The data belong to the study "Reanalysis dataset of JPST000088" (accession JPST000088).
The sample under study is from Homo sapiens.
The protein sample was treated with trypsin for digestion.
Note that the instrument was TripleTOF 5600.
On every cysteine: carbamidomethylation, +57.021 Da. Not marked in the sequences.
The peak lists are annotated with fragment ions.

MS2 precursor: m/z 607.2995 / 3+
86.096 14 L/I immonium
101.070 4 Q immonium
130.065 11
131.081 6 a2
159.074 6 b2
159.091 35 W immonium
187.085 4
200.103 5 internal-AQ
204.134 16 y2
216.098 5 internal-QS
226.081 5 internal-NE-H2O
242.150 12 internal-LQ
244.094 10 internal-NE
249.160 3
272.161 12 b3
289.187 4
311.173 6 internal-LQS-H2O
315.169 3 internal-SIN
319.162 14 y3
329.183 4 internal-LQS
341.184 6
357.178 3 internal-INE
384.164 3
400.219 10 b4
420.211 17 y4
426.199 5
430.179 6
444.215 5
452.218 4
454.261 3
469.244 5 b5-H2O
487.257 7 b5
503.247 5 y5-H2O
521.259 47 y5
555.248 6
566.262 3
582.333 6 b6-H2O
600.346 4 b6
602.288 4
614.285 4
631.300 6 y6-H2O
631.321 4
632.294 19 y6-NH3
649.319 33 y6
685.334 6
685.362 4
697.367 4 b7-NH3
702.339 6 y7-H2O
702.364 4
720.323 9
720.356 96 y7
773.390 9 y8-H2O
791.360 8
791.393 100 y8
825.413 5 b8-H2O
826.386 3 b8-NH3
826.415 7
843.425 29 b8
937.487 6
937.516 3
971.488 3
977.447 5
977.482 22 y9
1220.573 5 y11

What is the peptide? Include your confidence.
SALQSINEWAAQTTDGK
P(correct): 0.99

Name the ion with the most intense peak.
m/z 791.393: y8, the last 8 residues (AAQTTDGK), charge 1+.

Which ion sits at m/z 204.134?
m/z 204.134 is identified as y2, representing the last 2 residues (GK), charge 1+.

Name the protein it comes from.
Serpin H1 (SERPINH1, P50454), residues 168 to 184.